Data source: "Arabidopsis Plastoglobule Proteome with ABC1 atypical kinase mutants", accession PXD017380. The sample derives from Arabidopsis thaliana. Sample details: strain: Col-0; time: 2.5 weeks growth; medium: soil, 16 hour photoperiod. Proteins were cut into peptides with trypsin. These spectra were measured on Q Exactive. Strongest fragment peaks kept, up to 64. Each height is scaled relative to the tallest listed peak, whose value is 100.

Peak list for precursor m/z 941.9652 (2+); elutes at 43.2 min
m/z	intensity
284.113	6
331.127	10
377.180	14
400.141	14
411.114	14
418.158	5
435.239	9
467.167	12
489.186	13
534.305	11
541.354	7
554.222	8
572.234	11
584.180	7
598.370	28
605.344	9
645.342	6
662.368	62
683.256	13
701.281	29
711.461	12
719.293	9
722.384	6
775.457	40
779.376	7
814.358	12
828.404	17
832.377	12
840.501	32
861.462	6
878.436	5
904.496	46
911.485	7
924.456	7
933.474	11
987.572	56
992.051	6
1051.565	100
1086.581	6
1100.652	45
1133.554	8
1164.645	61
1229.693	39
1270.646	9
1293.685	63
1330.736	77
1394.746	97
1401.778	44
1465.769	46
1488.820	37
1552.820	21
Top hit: SGDASATELFELGAVM[Oxidation]LR, confident
PTMs: oxidation on M16 | Formula: C80H131N21O29S | Calculated mass: 1881.9142 Da | Precursor mass error: +0.9 ppm | Share of listed intensity explained: 85% | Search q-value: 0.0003 | Observed mass: 1881.916 Da
Peak labels: y_9 = 1051.565 | y_12 = 1394.746 | y_12-CH4SO = 1330.736 | y_11 = 1293.685 | y_6 = 662.368 | y_10 = 1164.645 | y_9-CH4SO = 987.572 | y_8 = 904.496 | y_13 = 1465.769 | y_10-CH4SO = 1100.652 | y_13-CH4SO = 1401.778 | y_7 = 775.457 | y_11-CH4SO = 1229.693 | y_14-CH4SO = 1488.820 | y_8-CH4SO = 840.501 | b_8-H2O = 701.281 | y_6-CH4SO = 598.370 | y_14 = 1552.820 | b_5-H2O = 400.141 | b_6 = 489.186 | b_9-H2O = 814.358 | b_9 = 832.377 | y_4 = 534.305 | b_7-H2O = 572.234 | b_4 = 331.127 | y_5 = 605.344 | y_3 = 435.239 | b_8 = 719.293 | y_6-NH3 = 645.342 | b_5 = 418.158